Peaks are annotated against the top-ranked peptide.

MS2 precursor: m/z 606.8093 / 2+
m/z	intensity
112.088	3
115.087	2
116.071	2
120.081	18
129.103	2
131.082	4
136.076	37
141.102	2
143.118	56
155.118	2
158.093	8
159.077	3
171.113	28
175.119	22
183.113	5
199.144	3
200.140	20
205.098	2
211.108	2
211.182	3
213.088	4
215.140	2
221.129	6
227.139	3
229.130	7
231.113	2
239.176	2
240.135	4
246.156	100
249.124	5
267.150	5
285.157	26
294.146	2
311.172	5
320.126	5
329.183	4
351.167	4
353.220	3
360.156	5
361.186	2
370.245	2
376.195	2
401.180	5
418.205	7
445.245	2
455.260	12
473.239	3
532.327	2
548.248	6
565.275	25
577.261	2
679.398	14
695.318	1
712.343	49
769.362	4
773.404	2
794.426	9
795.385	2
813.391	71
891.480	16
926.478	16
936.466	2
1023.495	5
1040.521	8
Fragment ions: 112.088 (R-NH3 immonium); 120.081 (F immonium); 131.082 (a2); 136.076 (Y immonium); 158.093 (y1-NH3); 159.077 (b2); 175.119 (y1); 294.146 (a3); 360.156 (int PDF); 401.180 (b4-H2O); 473.239 (int PDFL); 532.327 (y4); 679.398 (y5); 794.426 (y6); 891.480 (y7)
ID: SAYPDFLIMR
Conf.: 99%
Chemical formula: C56H85N13O15S
Monoisotopic mass: 1211.6009 Da
Mass error: +2.6 ppm
Matched intensity: 22%
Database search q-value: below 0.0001
Protein: DEAD/DEAH box helicase (FUT82_12490, A0AAE6M970)
Residues: 839-848
Observed mass: 1211.604 Da
Residues the ladder does not order: S1-A2, L7-M9
Looks chimeric with: GLNLTFFGDAR, charge 2, m/z 605.82; its peaks: 171.113 (b2); 246.156 (y2); 285.157 (b3); 361.186 (y3); 418.205 (y4); 565.275 (y5); 712.343 (y6); 813.391 (y7); 926.478 (y8); 1040.521 (y9)

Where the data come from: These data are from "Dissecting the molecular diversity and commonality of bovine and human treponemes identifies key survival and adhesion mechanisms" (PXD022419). Recorded for this sample: material: cell pellet. Proteins were cut into peptides with trypsin. The measurements were made on Q Exactive.